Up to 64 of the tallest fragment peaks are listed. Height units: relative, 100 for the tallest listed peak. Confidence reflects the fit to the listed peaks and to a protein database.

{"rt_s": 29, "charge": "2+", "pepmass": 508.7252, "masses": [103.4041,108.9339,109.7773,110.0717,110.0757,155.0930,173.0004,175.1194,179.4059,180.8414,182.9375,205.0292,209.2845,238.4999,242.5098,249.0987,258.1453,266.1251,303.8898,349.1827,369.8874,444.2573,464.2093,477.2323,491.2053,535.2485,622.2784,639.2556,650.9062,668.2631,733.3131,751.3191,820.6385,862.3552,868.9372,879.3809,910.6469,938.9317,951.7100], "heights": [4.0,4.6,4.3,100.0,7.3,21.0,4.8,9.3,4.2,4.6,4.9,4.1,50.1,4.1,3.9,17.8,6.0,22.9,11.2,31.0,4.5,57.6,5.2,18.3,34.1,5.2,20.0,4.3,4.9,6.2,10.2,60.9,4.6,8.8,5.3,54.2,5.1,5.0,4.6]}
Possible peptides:
  HQQ[Deamidated]SADSSR (99%)
Calculated mass: 1015.4319 Da | Precursor mass error: +3.9 ppm | Share of listed intensity explained: 55%
Fragment assignments:
ion	m/z
y1	175.12
y3	349.18
y4	464.21
y5	535.25
y6	622.28
y7	751.32
y8	879.38
b2	266.13
b6	668.26
y7-H2O	733.31
y8-NH3	862.36
b2-NH3	249.10
imm H	110.07

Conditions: The sample was taken from Homo sapiens. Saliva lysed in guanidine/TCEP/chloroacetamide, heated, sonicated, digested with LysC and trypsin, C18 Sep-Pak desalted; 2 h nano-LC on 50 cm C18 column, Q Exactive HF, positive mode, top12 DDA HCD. Conditions of this sample: material: stimulated saliva; extract: LysC and trypsin digest; method: nano-LC C18 reversed phase, Q Exactive HF, top12 DDA HCD. The fragmentation method was HCD.